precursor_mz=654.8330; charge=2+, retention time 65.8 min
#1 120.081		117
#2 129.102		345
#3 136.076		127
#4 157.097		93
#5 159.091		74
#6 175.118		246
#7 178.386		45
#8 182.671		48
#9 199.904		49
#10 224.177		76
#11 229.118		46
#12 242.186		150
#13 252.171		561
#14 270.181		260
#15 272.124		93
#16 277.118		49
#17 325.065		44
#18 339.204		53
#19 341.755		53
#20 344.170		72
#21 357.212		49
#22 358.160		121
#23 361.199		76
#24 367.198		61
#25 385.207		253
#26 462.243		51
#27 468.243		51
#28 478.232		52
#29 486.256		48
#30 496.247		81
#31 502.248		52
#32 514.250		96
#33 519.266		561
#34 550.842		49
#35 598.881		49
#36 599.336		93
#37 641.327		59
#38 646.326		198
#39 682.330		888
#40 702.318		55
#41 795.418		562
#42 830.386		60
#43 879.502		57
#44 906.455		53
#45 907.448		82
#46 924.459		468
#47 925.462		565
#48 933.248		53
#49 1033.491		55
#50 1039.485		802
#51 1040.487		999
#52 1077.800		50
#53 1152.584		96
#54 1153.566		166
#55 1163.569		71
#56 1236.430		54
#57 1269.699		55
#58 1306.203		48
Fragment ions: 175.118 = y1; 361.199 = y2; 462.243 = y3; 519.266 = y4; 682.330 = y5; 795.418 = y6; 924.459 = y7; 1039.485 = y8; 157.097 = b1; 270.181 = b2; 385.207 = b3; 514.250 = b4; 344.170 = y2-NH3; 906.455 = y7-H2O; 252.171 = b2-H2O; 367.198 = b3-H2O; 830.386 = b7-NH3; 129.102 = a1; 242.186 = a2; 357.212 = a3; 486.256 = a4; 646.326 = prec-NH3++; 229.118 = LD internal; 358.160 = LDE internal; 136.076 = imm Y; 159.091 = imm W; 1040.487 = y8 13C
Best match: [Formyl]-KLDELYGTWR
Confidence: 90%
Other candidates: none
Mods: formylation on the N-terminus | Molecular formula: C60H89N15O18 | Monoisotopic mass: 1307.6510 Da | Matched intensity: 74% | Bond coverage: 9 of 9 | Protein: Large ribosomal subunit protein uL4 (Rpl4, Q9D8E6) | Organism: Mus musculus | Precursor neutral mass: 1307.651 Da

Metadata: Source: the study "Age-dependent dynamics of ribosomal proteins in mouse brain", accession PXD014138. Organism of origin: Mus musculus. Sample details: strain: CD-1 IGS. The protease used was trypsin. The experiment used Orbitrap Fusion as its mass spectrometer.